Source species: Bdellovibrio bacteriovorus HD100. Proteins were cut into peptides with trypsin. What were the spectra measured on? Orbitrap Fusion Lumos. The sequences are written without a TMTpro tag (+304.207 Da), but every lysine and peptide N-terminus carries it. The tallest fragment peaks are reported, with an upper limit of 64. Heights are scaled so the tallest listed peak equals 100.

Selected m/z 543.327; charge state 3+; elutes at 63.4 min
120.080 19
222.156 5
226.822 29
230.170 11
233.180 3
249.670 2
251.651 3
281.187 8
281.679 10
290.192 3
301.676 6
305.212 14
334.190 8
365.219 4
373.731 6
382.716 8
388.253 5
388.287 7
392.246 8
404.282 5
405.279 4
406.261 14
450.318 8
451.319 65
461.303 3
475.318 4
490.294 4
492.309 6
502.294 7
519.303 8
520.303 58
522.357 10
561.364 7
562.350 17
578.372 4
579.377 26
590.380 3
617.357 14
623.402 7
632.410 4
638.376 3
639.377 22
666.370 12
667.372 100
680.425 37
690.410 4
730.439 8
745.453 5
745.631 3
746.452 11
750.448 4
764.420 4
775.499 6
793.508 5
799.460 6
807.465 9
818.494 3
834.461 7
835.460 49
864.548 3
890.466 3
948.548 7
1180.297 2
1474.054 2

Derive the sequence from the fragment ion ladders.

The precursor ion (m/z 543.327, charge 3+) has a neutral mass of 1626.959 Da.

Reading from the C-terminal end, the y series starts at water plus a proton (19.018):
y1 451.319: +432.301 = K(+304.21)
y2 579.377: +128.058 = Q
y3 680.425: +101.048 = T
y4 793.508: +113.083 = L/I
y5 864.548: +71.040 = A
How far from the last y ion to MH+? 763.42 = unidentified residues

Reading the b ions from the N-terminus, with a proton (1.007) as the start:
b1 392.246: +391.239 = S with the terminal +304.21
b2 520.303: +128.057 = Q
b3 667.372: +147.069 = F
b4 764.420: +97.048 = P
b5 835.460: +71.040 = A
b6 948.548: +113.088 = L/I
Subtract the last b ion from the whole peptide (MH+, less water): 661.41 = unidentified residues

Peptide match SQFPALTQK; calc. mass 1626.959 Da. The mass differences alone cannot distinguish L from I.

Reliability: 0.99
Annotated peaks:
* 120.080 = imm F
* 281.679 = y2-NH3²⁺
* 290.192 = y2²⁺
* 305.212 = whole tag
* 388.253 = y4-H2O²⁺
* 392.246 = b1
* 451.319 = y1
* 492.309 = a2
* 502.294 = b2-H2O
* 520.303 = b2
* 561.364 = y2-H2O
* 562.350 = y2-NH3
* 579.377 = y2
* 639.377 = a3
* 667.372 = b3
* 680.425 = y3
* 764.420 = b4
* 775.499 = y4-H2O
* 793.508 = y4
* 807.465 = a5
* 835.460 = b5
* 864.548 = y5
* 948.548 = b6